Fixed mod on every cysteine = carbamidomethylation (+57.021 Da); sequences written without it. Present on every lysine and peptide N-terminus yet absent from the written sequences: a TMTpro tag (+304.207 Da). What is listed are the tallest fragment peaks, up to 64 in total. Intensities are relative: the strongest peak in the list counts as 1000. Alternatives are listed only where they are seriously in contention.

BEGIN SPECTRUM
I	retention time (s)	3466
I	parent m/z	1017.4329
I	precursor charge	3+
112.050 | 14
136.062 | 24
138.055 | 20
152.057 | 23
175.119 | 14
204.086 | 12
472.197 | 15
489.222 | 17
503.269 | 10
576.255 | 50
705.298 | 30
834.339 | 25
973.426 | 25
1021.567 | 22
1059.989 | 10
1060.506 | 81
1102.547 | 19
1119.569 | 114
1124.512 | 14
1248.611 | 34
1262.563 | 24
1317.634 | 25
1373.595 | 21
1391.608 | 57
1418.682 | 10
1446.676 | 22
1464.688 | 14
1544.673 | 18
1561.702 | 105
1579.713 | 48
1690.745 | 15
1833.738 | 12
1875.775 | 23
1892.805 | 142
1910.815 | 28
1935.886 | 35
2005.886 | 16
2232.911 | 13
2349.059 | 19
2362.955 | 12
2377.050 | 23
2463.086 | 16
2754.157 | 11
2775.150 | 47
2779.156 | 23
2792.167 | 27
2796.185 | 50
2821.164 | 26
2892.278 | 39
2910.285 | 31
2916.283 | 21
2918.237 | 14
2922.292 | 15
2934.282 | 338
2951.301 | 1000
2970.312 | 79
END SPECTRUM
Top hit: EREREDES[Phospho]EDESDILEESPCGR
Assignment confidence: confident, 98%
Runners-up: n/a
Modified residues: phosphorylation on S8
Precursor mass error: -0.4 ppm
Matched intensity: 30%
Bonds covered: 10 of 21
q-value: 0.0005
Protein: Nuclear receptor binding protein 2 (Nrbp2, D3ZA69)
Observed mass: 3049.277 Da
Residues whose order the peaks leave open: E1-D6, S8-D10, S12-D13, P19-G21
Ions assigned:
m/z 175.119: y1
m/z 472.197: y4-17
m/z 489.222: y4
m/z 576.255: y5
m/z 705.298: y6
m/z 834.339: y7
m/z 1059.989: b15-98^2
m/z 1060.506: y9
m/z 1102.547: b6-17
m/z 1119.569: b6
m/z 1124.512: b16-98^2
m/z 1248.611: b7
m/z 1262.563: y11
m/z 1317.634: b8-98
m/z 1373.595: y12-18
m/z 1391.608: y12
m/z 1446.676: b9-98
m/z 1561.702: b10-98
m/z 1690.745: b11-98
m/z 1833.738: y16-98
m/z 1892.805: b13-98
m/z 2005.886: b14-98
m/z 2362.955: y20-98
m/z 2377.050: b17-98

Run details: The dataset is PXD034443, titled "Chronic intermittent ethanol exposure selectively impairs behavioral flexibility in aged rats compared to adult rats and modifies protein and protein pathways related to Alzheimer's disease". Sample origin: Rattus norvegicus. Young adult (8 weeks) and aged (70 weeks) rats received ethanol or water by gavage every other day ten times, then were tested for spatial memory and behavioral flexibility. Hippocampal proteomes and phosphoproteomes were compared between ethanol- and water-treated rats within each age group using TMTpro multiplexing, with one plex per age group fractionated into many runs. Sample conditions: material: hippocampus; time: aged (70 weeks old at start); extract: phosphopeptide enrichment; tmt mix: ethanol gavage and water gavage rats; fraction: 11. The digesting enzyme was trypsin. Note that the instrument was Q Exactive HF.